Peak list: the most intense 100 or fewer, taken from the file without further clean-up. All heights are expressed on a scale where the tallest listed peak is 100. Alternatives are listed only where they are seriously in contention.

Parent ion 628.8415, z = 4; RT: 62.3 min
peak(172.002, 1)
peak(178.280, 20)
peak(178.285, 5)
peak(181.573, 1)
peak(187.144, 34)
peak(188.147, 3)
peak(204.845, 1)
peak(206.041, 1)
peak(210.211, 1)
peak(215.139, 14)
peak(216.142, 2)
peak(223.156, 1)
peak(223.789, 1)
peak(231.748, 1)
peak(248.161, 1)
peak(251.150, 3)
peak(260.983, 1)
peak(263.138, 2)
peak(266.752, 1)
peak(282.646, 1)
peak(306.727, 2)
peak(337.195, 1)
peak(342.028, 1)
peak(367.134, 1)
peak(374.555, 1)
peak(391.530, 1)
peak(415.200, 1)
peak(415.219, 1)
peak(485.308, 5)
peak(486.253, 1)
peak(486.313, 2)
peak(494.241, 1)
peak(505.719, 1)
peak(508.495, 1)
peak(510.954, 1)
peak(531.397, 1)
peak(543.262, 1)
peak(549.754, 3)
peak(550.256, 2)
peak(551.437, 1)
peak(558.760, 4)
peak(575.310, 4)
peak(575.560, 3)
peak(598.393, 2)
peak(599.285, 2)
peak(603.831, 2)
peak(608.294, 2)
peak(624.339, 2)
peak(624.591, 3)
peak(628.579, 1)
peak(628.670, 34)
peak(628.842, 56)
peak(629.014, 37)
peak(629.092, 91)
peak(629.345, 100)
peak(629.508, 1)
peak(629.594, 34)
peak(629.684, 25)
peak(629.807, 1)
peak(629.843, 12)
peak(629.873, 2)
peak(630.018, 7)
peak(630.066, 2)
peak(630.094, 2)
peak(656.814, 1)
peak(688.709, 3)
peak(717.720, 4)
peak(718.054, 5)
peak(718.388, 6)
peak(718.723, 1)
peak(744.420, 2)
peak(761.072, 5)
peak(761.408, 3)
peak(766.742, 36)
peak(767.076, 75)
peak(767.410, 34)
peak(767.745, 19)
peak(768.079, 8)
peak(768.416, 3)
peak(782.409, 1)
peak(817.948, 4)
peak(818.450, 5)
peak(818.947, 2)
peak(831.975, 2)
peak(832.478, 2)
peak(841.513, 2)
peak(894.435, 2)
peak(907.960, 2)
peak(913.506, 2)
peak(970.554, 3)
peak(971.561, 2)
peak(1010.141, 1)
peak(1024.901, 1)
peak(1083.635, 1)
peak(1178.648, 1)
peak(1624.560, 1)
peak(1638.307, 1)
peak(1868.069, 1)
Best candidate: TLFSTHYHELTVLEDKLPQLK
Confidence in the match: confident, 99%
Modifications: none
Error: -0.2 ppm
Explained intensity: 70%
Backbone bonds with an ion: 12 of 20
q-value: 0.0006
Source protein: DNA mismatch repair protein MutS (mutS, P49849)
Residues: 711-731
Taxon: Bacillus subtilis
Precursor neutral mass: 2511.337 Da
Order not fixed by the main ion series: T1-L2, T5-H6, L10-V12, D15-K16, P18-K21
Peak identities: a2 (187.144); a2 isotope (188.147); b2 (215.139); b2 isotope (216.142); y4 (485.308); int(LEDK) (486.253); y4 isotope (486.313); b8^2 (494.241); b9-H2O^2 (549.754); b9-H2O^2 isotope (550.256); b9^2 (558.760); y19^4 (575.310); y19^4 isotope (575.560); y5 (598.393); p-H2O^4 (624.339); p-H2O^4 isotope (624.591); p^4 (628.842); p^4 isotope (629.092); p^4 2nd isotope (629.345); p^4 3rd isotope (629.594); b11-H2O^2 (656.814); y17^3 (688.709); y18^3 (717.720); y18^3 isotope (718.054); y18^3 2nd isotope (718.388); y18^3 3rd isotope (718.723); y19^3 (766.742); y19^3 isotope (767.076); y19^3 2nd isotope (767.410); y19^3 3rd isotope (767.745); y14^2 (831.975); y14^2 isotope (832.478); y7 (841.513); y15^2 (913.506); y8 (970.554); y8 isotope (971.561); y9 (1083.635)

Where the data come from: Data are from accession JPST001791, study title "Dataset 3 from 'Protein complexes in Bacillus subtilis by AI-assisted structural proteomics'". Biological source: Bacillus subtilis subsp. subtilis str. 168. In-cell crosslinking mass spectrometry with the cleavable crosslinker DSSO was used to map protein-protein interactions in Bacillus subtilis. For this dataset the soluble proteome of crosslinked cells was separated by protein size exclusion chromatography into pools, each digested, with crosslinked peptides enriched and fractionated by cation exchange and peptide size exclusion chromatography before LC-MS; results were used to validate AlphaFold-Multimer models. The sample was digested using trypsin. MS/MS acquired on Orbitrap Fusion Lumos.